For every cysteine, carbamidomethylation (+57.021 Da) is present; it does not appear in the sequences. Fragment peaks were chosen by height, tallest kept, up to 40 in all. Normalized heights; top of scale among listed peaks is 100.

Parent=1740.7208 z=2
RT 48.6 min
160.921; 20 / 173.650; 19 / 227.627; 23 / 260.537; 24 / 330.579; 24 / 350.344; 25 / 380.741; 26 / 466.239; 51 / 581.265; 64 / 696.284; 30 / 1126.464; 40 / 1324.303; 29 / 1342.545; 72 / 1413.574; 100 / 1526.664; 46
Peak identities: 466.24 -> y4; 581.27 -> y5; 696.28 -> y6; 1126.46 -> y11; 1342.55 -> y13; 1413.57 -> y14; 1526.66 -> y15
Proposed peptide: TDEDQLGASYDELEWAMIASESGNTADDFSGR
Confidence in the match: toss-up
Measured neutral mass: 3479.427 Da

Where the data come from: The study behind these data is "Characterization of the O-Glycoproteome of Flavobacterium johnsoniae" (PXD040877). Sample species: Flavobacterium johnsoniae UW101. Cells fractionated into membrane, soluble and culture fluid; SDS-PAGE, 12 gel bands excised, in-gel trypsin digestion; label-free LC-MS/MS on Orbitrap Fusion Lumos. Sample details: strain: UW101; material: soluble fraction; extract: SDS-PAGE gel bands, trypsin digest. Digest: trypsin. Acquired on Orbitrap Fusion Lumos.